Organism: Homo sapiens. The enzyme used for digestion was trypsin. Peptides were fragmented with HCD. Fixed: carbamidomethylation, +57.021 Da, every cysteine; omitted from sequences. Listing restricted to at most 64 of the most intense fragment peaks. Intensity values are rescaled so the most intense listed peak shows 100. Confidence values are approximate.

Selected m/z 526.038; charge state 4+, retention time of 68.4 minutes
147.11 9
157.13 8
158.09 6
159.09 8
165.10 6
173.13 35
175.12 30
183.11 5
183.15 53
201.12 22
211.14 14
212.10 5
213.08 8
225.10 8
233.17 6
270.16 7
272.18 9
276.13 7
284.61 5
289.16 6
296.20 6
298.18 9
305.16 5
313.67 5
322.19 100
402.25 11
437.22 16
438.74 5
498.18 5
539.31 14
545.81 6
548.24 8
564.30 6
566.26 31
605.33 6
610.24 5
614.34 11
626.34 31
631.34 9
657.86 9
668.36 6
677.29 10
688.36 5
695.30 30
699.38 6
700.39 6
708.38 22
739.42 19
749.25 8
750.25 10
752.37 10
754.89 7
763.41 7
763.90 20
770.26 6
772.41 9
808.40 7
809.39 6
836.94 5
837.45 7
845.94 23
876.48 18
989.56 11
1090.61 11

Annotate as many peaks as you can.
158.09 = y1-17; 173.13 = int. LS-28; 175.12 = y1; 183.11 = int. LS-18; 183.15 = a2; 201.12 = int. LS; 211.14 = b2; 225.10 = int. SH; 270.16 = y4(2+); 276.13 = int. FQ; 289.16 = y2; 298.18 = b3; 305.16 = y5-17(2+); 313.67 = y5(2+); 402.25 = y3; 438.74 = y7(2+); 539.31 = y4; 545.81 = y9(2+); 564.30 = y14(3+); 605.33 = y10-18(2+); 614.34 = y10(2+); 626.34 = y5; 657.86 = y11(2+); 699.38 = y12-18(2+); 708.38 = y12(2+); 739.42 = y6; 763.41 = y13-18(2+); 763.90 = y13-17(2+); 772.41 = y13(2+); 836.94 = y14-18(2+); 845.94 = y14(2+); 876.48 = y7; 989.56 = y8; 1090.61 = y9

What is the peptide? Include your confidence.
{"PLSLFQTSHTLHLSHLNR": "high"}

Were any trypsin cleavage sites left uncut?
None.

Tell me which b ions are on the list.
b2 and b3.